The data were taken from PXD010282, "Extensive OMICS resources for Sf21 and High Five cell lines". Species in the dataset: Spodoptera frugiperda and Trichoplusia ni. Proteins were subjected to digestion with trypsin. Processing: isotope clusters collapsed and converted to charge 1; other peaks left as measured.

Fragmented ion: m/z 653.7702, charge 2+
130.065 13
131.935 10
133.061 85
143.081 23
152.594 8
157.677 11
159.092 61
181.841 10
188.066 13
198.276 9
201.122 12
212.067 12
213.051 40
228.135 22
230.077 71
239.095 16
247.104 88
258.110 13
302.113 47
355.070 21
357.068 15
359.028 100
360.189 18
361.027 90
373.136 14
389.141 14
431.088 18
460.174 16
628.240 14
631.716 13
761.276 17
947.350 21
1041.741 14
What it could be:
#1 AADDSWDWLNN - confident
Mods: none | Precursor mass error: -0.3 ppm | Bond coverage: 8 of 10 | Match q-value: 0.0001 | Protein: Uncharacterized protein LOC113503941 (LOC113503941, A0A7E5WNH2) | Location: 250-260 | Order not shown by the fragments: W6-D7
Fragment annotation:
ion	m/z
y1	133.06
b2	143.08
imm(W)	159.09
internal LN	228.14
y2-NH3	230.08
y2	247.10
b3	258.11
internal WD	302.11
y3	360.19
b4	373.14
b5	460.17
b6-H2O	628.24
b7	761.28
b8	947.35